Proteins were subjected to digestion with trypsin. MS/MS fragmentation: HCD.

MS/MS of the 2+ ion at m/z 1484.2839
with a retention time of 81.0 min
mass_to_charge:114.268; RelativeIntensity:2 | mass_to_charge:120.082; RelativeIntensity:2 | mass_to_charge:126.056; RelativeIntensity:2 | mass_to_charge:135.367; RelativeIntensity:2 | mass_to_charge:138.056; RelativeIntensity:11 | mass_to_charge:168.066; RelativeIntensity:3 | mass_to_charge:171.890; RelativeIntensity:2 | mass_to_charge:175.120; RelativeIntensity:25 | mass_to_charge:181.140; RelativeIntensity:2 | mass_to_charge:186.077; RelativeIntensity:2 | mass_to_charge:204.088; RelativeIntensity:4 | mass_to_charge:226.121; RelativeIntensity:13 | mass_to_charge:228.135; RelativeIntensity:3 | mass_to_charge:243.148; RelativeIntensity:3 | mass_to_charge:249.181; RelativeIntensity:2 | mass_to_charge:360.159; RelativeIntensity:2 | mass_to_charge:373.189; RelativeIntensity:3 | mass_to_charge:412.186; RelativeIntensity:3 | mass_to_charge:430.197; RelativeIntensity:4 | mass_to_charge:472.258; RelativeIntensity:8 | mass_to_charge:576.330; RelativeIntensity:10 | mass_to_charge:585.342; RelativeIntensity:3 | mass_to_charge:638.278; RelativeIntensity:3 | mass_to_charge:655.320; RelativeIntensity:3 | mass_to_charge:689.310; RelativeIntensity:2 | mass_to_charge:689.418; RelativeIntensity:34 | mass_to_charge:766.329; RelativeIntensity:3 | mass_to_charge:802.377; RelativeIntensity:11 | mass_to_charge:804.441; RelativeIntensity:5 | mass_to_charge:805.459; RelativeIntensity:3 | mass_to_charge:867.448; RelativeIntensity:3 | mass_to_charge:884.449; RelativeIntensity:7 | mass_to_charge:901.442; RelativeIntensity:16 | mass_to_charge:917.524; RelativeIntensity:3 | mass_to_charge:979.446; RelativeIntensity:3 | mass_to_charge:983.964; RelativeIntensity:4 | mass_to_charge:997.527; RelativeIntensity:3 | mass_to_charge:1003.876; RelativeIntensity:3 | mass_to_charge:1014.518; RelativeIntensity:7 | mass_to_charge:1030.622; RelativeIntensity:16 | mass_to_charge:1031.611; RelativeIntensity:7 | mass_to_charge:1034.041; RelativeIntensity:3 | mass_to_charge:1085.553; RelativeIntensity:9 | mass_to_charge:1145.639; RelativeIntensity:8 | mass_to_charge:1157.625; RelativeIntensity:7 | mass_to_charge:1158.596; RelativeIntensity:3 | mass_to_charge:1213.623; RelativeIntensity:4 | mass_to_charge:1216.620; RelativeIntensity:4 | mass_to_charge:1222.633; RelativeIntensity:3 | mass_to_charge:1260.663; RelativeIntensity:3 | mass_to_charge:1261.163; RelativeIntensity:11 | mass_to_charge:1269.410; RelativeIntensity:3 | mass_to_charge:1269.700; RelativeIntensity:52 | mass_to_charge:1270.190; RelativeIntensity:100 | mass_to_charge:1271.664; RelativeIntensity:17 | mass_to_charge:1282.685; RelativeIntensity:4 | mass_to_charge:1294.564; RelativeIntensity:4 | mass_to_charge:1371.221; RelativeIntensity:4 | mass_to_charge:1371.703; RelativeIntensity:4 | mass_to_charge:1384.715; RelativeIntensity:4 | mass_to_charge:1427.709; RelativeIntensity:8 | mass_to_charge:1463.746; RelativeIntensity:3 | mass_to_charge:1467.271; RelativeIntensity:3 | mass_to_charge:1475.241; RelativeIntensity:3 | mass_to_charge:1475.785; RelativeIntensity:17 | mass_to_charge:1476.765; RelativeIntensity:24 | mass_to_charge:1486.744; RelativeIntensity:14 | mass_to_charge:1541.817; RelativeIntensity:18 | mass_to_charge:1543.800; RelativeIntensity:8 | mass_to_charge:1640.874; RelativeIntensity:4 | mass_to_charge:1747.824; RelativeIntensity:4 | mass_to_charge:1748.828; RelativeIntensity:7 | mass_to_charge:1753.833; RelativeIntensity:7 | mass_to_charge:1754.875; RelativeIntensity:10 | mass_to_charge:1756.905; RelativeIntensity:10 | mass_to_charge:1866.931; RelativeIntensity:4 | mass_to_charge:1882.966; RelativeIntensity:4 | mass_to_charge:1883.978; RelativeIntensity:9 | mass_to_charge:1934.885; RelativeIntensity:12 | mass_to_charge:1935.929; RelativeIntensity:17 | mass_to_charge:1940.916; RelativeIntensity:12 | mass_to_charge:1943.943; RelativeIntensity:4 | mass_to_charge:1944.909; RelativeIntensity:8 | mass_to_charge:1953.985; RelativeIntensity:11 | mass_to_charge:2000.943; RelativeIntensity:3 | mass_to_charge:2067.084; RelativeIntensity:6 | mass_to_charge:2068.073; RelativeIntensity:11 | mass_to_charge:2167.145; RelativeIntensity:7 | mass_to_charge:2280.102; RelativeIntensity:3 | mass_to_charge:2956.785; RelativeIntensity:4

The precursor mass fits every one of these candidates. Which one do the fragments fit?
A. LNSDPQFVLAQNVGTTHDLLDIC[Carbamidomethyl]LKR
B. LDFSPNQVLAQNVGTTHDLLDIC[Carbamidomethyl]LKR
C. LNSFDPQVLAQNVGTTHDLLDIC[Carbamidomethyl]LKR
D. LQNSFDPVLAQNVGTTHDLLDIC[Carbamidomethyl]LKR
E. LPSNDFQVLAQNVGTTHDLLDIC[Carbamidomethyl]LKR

A, peptide LNSDPQFVLAQNVGTTHDLLDIC[Carbamidomethyl]LKR.

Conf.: firm, 99%
Annotation: y22++ (1269.70), y5 (689.42), y1 (175.12), y13 (1541.82), precursor-NH3++ (1475.79), b8 (901.44), y8 (1030.62), internal PQ (226.12), y18 iso1 (2068.07), y22-NH3++ (1261.16), y17 (1953.99), b7 (802.38), y4 (576.33), b10 (1085.55), internal PQFV (472.26), y9 (1145.64), y25++ (1427.71), b9 (1014.52), y18 (2067.08), y6 (804.44), b4 (430.20), y16 (1882.97), y10 (1282.69), b11 (1213.62), y14 (1640.87), b6-NH3 (638.28), precursor-H2O++ (1475.24), y22-H2O++ (1260.66), internal PQFVL (585.34), internal PQF (373.19), y18++ (1034.04), y7 (917.52), b2 (228.14), b4-H2O (412.19), F immonium (120.08)